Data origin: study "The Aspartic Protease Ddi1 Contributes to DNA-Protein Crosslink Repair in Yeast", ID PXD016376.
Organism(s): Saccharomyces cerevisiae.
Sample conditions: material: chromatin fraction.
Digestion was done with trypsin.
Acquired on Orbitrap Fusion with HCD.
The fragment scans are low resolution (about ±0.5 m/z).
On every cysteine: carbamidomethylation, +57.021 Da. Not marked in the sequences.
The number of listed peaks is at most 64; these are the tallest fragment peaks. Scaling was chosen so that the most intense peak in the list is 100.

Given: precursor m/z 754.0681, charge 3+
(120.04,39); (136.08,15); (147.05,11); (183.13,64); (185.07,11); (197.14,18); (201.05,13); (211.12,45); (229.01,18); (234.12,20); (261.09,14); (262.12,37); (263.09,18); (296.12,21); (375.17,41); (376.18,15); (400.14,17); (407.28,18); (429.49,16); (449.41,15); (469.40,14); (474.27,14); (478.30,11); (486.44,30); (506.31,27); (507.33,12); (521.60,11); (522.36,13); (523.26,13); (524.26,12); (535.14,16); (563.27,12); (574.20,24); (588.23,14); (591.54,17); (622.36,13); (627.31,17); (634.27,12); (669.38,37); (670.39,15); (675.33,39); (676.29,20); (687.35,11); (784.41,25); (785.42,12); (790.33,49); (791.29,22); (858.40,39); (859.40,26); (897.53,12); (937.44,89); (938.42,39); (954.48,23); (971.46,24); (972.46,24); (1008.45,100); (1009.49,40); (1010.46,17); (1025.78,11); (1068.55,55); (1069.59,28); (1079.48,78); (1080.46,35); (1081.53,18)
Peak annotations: y1 +K 147.05 | y2 +D 262.12 | y3 +L 375.17 | y4 +V 474.27 | y5 +N 588.23 | y6 +S 675.33 | y7 +D 790.33 | y8 +F 937.44 | y8 2+ 469.40 | y9 +A 1008.45 | y10 +A 1079.48 | y19 2+ 1025.78 | b2 +PI 211.12 | b4 +PV 407.28 | b5 +V 506.31 | b6 +Y 669.38 | b7 +D 784.41 | b8 +L 897.53 | b9 +G 954.48 | b10 +N 1068.55 | b11 2+ +L 591.54 | b12 2+ +A 627.31 | a2 183.13 | imm. F 120.04 | imm. Y 136.08 | y3 isotope 376.18 | b5 isotope 507.33 | b6 isotope 670.39 | y6 isotope 676.29 | b7 isotope 785.42 | y7 isotope 791.29 | y8 isotope 938.42 | y9 isotope 1009.49 | b10 isotope 1069.59 | y10 isotope 1080.46
Proposed peptide: PIPVVYDLGNLAAFDSNVLDK
Confidence: very high, 99%
Mods: none
Chemical formula: C104H162N24O32
Theoretical neutral mass: 2259.1787 Da
Precursor mass error: +1.7 ppm
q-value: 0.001
Observed mass: 2259.182 Da
Order not shown by the fragments: P1-I2, P3-V4